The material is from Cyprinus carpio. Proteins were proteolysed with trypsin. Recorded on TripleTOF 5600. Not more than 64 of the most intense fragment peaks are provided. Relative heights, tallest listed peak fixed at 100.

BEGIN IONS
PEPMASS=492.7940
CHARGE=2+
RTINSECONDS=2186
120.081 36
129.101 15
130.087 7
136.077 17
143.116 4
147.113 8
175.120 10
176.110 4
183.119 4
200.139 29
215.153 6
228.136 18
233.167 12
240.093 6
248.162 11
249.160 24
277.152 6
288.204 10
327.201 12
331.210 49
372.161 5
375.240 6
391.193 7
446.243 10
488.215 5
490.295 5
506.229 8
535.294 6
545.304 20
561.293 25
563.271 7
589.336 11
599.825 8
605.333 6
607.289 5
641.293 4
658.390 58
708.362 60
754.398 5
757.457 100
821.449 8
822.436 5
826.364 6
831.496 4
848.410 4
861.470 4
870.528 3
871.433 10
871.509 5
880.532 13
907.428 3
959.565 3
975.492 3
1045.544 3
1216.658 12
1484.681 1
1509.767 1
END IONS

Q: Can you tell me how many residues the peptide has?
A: Residues: 9.

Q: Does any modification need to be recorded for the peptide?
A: No, none.

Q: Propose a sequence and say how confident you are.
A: NIVLVDGVR
Match probability: 0.99

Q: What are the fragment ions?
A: 175.120 = y1, 200.139 = a2, 228.136 = b2, 327.201 = b3, 331.210 = y3, 446.243 = y4, 545.304 = y5, 658.390 = y6, 757.457 = y7, 870.528 = y8